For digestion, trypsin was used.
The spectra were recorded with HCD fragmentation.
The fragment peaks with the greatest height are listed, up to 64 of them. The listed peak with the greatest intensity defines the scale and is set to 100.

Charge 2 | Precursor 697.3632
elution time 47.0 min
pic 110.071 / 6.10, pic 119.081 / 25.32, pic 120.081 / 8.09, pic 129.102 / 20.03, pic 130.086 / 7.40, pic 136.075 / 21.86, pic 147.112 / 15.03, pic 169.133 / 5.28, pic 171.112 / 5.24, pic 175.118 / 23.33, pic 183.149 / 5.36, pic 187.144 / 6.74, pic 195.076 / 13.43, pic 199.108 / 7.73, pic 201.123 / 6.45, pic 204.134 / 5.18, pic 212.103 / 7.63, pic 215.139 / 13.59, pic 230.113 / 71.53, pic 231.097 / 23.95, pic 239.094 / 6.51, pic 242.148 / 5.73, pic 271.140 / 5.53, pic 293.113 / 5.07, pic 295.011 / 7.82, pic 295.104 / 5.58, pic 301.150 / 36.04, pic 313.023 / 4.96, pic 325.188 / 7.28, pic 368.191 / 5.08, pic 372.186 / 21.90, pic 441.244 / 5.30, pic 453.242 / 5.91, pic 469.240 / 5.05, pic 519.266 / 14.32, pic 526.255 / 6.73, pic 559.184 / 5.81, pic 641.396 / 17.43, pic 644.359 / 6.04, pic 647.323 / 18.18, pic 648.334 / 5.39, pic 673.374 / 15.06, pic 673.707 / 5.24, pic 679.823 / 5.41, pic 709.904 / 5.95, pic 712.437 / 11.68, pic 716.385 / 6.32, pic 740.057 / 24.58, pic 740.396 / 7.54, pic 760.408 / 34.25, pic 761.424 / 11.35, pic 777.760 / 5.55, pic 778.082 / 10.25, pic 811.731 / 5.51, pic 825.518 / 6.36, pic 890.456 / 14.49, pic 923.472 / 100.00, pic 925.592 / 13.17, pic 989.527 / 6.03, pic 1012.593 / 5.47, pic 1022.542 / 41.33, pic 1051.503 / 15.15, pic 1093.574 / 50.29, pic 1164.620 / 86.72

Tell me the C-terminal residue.
Arginine, symbol R.

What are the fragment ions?
* 136.08 = Imm-Y
* 171.11 = int. AV
* 175.12 = y(1)
* 212.10 = b(2)-H2O
* 230.11 = b(2)
* 242.15 = int. LQ
* 271.14 = int. QAA
* 301.15 = b(3)
* 372.19 = b(4)
* 453.24 = b(5)-H2O
* 519.27 = y(4)
* 647.32 = y(5)
* 760.41 = y(6)
* 923.47 = y(7)
* 1022.54 = y(8)
* 1093.57 = y(9)
* 1164.62 = y(10)

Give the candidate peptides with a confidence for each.
TQAAVYLQASWR, 99%

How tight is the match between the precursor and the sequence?
The theoretical value, m/z 697.3648, yields a relative error of -2.3 ppm.

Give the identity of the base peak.
The peak at m/z 923.472 is the ion y(7), which here means the last 7 residues (YLQASWR), charge 1+.